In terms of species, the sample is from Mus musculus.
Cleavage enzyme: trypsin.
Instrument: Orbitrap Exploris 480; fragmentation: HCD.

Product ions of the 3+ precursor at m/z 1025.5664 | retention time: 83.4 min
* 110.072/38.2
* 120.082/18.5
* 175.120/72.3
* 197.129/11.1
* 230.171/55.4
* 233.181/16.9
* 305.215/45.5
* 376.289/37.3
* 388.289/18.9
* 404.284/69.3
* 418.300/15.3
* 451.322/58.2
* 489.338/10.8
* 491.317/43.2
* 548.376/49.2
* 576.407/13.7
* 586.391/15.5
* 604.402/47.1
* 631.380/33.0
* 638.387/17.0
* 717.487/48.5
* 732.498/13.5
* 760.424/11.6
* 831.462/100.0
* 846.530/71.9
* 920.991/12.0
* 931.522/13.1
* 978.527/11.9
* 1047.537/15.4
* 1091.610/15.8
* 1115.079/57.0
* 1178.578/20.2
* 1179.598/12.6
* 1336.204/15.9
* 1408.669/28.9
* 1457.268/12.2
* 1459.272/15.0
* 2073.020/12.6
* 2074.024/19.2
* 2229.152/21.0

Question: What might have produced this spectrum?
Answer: (tmtpro)-VSIIEPGSFK(tmtpro)TEMTDAELTIER
Chance of being right: 99%

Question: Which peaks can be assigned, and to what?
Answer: 175.120 [y1], 631.380 [y5], 760.424 [y6], 831.462 [y7], 1047.537 [y9], 1178.578 [y10], 1408.669 [y12], 920.991 [y13^2], 2229.152 [y17], 1115.079 [y17^2], 1179.598 [y18^2], 1336.204 [y21^2], 404.284 [b1], 491.317 [b2], 604.402 [b3], 717.487 [b4], 846.530 [b5], 586.391 [b3-H2O], 376.289 [a1], 576.407 [a3], 120.082 [Imm-F], 305.215 [cleaved tag]

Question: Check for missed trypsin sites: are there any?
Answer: missed=1; after K10.

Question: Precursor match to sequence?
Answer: From the calculated m/z, 1025.5574, an error of +8.8 ppm follows.

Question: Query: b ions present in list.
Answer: b1, b2, b3, b4 and b5.